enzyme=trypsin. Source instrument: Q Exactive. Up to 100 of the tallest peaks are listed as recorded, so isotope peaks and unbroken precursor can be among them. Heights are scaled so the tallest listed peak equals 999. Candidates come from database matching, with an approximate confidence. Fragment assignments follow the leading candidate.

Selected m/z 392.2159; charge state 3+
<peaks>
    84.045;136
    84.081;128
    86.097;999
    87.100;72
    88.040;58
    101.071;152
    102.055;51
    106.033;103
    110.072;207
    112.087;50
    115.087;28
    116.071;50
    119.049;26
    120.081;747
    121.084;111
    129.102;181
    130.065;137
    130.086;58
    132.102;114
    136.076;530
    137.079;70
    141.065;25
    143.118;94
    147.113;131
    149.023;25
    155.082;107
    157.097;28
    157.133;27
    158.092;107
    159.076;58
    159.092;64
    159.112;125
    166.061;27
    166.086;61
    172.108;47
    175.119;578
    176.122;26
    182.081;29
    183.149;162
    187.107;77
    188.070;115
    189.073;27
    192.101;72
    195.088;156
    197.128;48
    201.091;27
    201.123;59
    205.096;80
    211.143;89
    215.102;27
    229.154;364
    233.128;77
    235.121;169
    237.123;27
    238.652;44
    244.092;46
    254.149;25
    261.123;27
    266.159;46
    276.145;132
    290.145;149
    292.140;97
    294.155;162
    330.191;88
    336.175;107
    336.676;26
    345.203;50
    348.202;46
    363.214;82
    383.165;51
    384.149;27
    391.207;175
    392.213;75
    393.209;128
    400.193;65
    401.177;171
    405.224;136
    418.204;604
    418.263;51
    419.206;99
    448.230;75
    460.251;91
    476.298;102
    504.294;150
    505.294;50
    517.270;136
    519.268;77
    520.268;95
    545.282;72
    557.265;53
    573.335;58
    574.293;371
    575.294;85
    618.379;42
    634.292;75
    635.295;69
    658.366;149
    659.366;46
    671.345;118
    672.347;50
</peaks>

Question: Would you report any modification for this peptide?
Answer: No.

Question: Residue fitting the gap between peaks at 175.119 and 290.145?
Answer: Subtraction gives 115.026, which matches the residue mass of aspartate (D) (115.027).

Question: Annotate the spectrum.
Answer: 84.045 Q-NH3 immonium; 86.097 L/I immonium; 87.100 L/I immonium iso1; 88.040 D immonium; 101.071 Q immonium; 110.072 H immonium; 112.087 R-NH3 immonium; 129.102 int GV-CO; 155.082 int PG; 157.097 int GV; 158.092 y1-NH3; 175.119 y1; 176.122 y1 iso1; 183.149 a2; 195.088 int HG; 197.128 int VP; 201.091 y3-NH3 2+; 211.143 b2; 235.121 int PH; 244.092 int QD; 254.149 int GVP; 290.145 y2; 292.140 int PHG; 294.155 int HGV; 330.191 b3-H2O; 336.175 y6 2+; 336.676 y6 2+ iso1; 348.202 b3; 391.207 int PHGV; 392.213 precursor 3+; 400.193 y3-H2O; 401.177 y3-NH3; 405.224 b4; 418.204 y3; 419.206 y3 iso1; 476.298 a5; 504.294 b5; 505.294 b5 iso1; 517.270 y4; 545.282 int PHGVPG; 557.265 y5-NH3; 574.293 y5; 575.294 y5 iso1; 658.366 b7; 659.366 b7 iso1; 671.345 y6; 672.347 y6 iso1

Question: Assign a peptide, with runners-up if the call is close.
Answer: {"IPHGVPGVQDR": "secure"}

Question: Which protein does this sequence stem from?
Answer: Collapsin response mediator protein 5.1 (dpysl5a, Q52PJ7), residues 344 to 354.

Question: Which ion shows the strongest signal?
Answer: m/z 86.097 corresponds to L/I immonium, i.e. the immonium ion of leucine or isoleucine.

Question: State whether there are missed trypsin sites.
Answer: None were missed.